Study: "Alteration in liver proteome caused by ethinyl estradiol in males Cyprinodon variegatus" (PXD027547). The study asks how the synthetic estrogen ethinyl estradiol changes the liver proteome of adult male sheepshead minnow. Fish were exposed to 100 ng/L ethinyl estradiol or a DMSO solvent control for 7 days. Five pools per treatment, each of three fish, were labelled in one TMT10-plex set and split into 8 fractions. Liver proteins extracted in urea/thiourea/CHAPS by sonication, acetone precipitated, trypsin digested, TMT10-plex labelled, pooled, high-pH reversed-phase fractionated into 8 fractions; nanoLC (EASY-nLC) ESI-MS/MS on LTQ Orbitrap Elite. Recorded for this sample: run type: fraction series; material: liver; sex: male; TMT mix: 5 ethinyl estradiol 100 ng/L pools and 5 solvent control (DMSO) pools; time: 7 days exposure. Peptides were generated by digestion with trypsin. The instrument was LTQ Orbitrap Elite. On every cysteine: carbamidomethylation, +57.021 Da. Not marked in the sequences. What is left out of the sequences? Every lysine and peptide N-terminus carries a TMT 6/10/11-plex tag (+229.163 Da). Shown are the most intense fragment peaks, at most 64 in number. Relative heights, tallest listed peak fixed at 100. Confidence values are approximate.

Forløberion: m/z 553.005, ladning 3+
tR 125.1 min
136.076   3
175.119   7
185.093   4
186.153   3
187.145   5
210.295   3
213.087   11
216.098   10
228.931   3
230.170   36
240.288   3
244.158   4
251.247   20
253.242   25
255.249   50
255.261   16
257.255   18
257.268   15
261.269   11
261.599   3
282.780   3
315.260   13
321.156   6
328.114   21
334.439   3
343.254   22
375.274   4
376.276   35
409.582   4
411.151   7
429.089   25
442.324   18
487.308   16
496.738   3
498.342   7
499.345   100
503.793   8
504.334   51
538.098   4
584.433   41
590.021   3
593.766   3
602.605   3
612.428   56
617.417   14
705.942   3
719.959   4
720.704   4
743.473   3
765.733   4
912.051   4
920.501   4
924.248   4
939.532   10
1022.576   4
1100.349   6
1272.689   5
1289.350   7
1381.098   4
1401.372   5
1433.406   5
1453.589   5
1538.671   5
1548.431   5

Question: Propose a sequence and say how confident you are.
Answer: {"LVGIPDDTIQK": "99%"}

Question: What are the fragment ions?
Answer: b3 (499.345); b4 (612.428); y2 (504.334); a4 (584.433); intact tag (230.170); y1 (376.276); b1 (343.254); internal PDD (328.114); b2 (442.324); y2-NH3 (487.308); y3 (617.417); a1 (315.260); internal PD (213.087); b7 (939.532); b8-H2O (1022.576); internal PD-CO (185.093); y2-NH3^2 (244.158)

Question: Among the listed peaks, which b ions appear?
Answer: b1, b2, b3, b4 and b7.

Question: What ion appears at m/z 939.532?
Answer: m/z: 939.532 | Ion: b7 | Description: the first 7 residues (LVGIPDD), charge 1+

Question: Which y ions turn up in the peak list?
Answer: y1, y2 and y3.

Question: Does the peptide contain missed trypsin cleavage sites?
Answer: No missed sites.